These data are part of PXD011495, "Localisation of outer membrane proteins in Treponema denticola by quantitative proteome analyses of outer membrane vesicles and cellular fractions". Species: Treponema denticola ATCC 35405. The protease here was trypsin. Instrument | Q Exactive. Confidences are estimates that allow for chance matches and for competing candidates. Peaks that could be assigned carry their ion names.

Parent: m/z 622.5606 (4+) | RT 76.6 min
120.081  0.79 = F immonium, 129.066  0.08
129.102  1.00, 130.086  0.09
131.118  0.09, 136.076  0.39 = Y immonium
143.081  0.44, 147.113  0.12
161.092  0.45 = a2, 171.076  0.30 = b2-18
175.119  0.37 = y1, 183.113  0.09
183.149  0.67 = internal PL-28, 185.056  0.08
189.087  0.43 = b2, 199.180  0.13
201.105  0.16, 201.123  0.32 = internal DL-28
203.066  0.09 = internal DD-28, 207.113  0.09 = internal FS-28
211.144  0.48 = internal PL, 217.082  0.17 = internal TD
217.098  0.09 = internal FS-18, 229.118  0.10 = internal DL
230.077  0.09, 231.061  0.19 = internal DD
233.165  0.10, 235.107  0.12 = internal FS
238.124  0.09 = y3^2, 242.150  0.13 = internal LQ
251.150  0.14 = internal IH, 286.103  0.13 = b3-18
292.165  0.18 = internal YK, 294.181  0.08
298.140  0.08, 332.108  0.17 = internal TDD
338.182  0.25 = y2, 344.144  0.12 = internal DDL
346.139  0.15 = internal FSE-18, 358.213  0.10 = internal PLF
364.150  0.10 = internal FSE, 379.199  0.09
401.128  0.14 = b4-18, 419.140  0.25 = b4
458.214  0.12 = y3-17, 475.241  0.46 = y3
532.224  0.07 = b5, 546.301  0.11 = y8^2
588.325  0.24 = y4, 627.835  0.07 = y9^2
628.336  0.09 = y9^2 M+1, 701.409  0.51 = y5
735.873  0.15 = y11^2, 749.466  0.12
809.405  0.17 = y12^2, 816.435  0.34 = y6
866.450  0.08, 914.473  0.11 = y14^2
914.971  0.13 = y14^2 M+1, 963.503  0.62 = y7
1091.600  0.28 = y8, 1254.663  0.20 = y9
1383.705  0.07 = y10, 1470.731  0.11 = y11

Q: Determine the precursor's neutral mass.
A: That works out to 2486.213 Da: (m/z − 1.00728) × 4.

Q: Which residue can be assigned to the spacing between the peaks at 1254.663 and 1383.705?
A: The two peaks differ by 129.042; this matches glutamate (E), residue mass 129.043.

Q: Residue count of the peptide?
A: Peptide length = 20 residues.

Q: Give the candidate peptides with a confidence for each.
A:
  STDDLQPLFSEYKFDLIHYR [99%]